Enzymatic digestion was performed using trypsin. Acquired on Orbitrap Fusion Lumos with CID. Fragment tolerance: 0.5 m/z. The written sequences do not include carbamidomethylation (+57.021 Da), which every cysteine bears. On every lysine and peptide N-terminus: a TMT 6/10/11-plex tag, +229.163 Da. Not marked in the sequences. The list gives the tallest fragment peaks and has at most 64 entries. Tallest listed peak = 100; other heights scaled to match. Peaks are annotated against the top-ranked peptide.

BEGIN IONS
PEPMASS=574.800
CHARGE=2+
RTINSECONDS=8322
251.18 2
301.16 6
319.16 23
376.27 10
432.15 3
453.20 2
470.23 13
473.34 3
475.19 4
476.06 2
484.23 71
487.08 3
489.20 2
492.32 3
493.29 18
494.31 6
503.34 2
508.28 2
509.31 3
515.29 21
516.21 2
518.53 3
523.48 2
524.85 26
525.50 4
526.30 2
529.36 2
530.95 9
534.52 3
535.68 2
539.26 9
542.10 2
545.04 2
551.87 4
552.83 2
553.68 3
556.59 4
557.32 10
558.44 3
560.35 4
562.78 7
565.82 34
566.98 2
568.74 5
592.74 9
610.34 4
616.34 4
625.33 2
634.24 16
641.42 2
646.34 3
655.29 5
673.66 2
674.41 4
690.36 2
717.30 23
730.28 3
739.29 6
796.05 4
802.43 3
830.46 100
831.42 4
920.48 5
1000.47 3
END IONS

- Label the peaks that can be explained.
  {"y2": 319.16, "y3": 432.15, "b7++": 484.23, "y4": 503.34, "b3": 515.29, "b3 isotope": 516.21, "parent-H2O++": 565.82, "y5": 634.24, "b4": 646.34, "b5": 717.30, "b6": 830.46, "b6 isotope": 831.42}

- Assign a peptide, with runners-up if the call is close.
  VADMALHY, probability 0.98

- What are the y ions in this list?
  y2, y3, y4 and y5.

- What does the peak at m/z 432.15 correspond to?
  The m/z 432.15 peak is y3, meaning the last 3 residues (LHY), charge 1+.

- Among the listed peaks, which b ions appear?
  b3, b4, b5, b6 and b7.

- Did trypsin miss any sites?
  Missed cleavages: none.